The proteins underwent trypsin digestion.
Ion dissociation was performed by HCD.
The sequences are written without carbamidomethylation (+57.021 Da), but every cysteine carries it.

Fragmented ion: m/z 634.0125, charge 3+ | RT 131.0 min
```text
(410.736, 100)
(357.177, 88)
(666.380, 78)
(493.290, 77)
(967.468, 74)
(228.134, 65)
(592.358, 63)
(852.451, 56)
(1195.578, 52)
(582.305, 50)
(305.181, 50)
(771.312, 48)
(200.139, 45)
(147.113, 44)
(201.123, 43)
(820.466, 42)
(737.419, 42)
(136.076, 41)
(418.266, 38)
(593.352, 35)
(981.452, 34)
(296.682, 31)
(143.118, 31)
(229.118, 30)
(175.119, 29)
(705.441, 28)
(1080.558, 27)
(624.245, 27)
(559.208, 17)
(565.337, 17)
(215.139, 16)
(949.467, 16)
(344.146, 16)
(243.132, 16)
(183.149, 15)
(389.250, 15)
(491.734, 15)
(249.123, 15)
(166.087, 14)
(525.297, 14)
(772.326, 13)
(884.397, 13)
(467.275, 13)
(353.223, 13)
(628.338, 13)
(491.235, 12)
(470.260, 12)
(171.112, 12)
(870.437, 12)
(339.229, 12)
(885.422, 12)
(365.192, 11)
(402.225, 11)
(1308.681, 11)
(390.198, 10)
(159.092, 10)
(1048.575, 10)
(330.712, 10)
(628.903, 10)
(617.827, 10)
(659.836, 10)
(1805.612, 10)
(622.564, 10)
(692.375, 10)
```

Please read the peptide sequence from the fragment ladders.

With a charge of 3+, the precursor at m/z 634.0125 amounts to 1899.016 Da as a neutral molecule.

y series, C-terminal end first, starting from the mass of water plus a proton (19.018):
y1 147.113: +128.095 = K
y3 305.181: +158.068 = a gap, perhaps A + S, or G + T
y4 418.266: +113.085 = L/I
y5 565.337: +147.071 = F
y6 666.380: +101.043 = T
y7 737.419: +71.039 = A
y8 852.451: +115.032 = D
y9 967.468: +115.017 = D
y10 1080.558: +113.090 = L/I
y11 1195.578: +115.020 = D
y12 1308.681: +113.103 = L/I
Final y -> MH+: 591.34 = an open gap

b ladder, starting at 1.007 for a proton, read from the N-terminus:
b 493.290: +492.283 = an open gap
b 592.358: +99.068 = V
b 705.441: +113.083 = L/I
b 820.466: +115.025 = D
b 1048.575: +228.109 = a gap, perhaps D + L/I, or E + V, or M + P

Sequence with mass gaps: [492.283]VLDLDDATFL[158.068]K. L is written for L/I.

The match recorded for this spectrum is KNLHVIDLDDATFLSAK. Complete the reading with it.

KNLH accounts for the 492.283 gap (calc. 492.281).
SA accounts for the 158.068 gap (calc. 158.069).
Peptide mass: 1899.010 Da (calculated).

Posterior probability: 99%
Assigned peaks:
410.736 b7^2+
666.380 y6
493.290 b4
967.468 y9
228.134 internal NL
592.358 b5
852.451 y8
1195.578 y11
582.305 b10^2+
305.181 y3
200.139 y2-H2O
147.113 y1
201.123 y2-NH3
820.466 b7
737.419 y7
418.266 y4
296.682 b5^2+
229.118 internal ID
705.441 b6
1080.558 y10
565.337 y5
949.467 y9-H2O
344.146 internal DLD
249.123 internal TF
467.275 b8^2+
353.223 b6^2+
628.338 prec-NH3^3+
365.192 internal NLH
402.225 b7-NH3^2+
1308.681 y12
1048.575 b9
617.827 b11^2+
659.836 b12-NH3^2+
Probable co-eluting peptide: GLDPLFGMCEK, 2+, precursor 633.80. Ions: b2 171.112, y5 624.245, y6 771.312, y7 884.397, y8 981.452